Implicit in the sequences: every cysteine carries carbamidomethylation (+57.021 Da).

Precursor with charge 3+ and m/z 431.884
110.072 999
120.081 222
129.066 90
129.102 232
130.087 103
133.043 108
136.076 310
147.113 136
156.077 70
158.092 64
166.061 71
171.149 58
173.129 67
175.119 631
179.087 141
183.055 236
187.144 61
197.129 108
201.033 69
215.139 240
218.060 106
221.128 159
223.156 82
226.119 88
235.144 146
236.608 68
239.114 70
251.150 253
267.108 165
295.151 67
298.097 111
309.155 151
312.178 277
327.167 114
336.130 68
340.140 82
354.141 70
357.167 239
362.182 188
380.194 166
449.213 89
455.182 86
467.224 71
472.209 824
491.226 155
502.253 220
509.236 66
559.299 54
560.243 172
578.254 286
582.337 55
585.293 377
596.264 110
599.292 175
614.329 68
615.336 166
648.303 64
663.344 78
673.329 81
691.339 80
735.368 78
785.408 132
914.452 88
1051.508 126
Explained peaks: y1 at 175.119; y2 at 312.178; y3 at 472.209; y3^2 at 236.608; y4 at 585.293; y6 at 785.408; y7 at 914.452; y8 at 1051.508; b3 at 380.194; b4 at 509.236; b5 at 596.264; y1-NH3 at 158.092; y2-NH3 at 295.151; y3-NH3 at 455.182; y7-NH3^2 at 449.213; b3-H2O at 362.182; b4-H2O at 491.226; b5-H2O at 578.254; b6-H2O at 691.339; a2 at 215.139; internal IH-CO at 223.156; internal HE-CO at 239.114; internal IH at 251.150; internal HE at 267.108; internal CH at 298.097; internal HES-H2O at 336.130; internal HES at 354.141; internal IHES at 467.224; imm(H) at 110.072; imm(C(cam)) at 133.043
Putative peptide: EIHESIICHR
Confidence: 99%
Alternative assignments: none
Elemental formula: C54H88N18O17S; Intensity explained: 59%; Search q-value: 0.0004; Taxon: Spodoptera frugiperda; Measured neutral mass: 1292.630 Da

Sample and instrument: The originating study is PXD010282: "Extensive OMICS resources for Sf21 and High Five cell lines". Species in the dataset: Spodoptera frugiperda and Trichoplusia ni. Conditions of this sample: strain: Sf21; material: cells; extract: tryptic peptides, high pH reversed-phase prefractionated; method: MaxQuant Andromeda peak list, HCD FTMS. Peptides were generated by digestion with trypsin. Peaks come from MaxQuant's processed lists, in which most multiply charged fragments are given as 1+.